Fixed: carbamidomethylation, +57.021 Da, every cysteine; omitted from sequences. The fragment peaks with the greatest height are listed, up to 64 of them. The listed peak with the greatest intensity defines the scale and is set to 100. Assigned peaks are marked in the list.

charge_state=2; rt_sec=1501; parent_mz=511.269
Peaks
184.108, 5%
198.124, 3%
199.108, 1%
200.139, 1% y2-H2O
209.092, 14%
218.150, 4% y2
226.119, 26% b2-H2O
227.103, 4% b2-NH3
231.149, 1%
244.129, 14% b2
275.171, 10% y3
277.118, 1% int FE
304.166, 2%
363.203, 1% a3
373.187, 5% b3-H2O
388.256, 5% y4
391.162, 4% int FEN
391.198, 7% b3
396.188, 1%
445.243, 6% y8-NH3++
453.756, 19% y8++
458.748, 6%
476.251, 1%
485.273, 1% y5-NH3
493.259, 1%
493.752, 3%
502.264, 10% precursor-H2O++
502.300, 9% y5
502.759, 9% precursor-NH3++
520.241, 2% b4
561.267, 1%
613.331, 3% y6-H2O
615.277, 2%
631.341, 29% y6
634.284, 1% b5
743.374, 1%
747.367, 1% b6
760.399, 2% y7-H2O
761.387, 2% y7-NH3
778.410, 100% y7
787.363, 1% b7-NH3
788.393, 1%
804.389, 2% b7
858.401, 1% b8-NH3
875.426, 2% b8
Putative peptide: DKFENLGAK
Assignment confidence: 0.99
Bonds covered: 8 of 8

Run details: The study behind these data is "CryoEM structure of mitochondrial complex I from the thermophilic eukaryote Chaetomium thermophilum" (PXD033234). The sample was sourced from Thermochaetoides thermophila. Protein digestion was performed with trypsin. Acquisition: HCD on Orbitrap Fusion Lumos.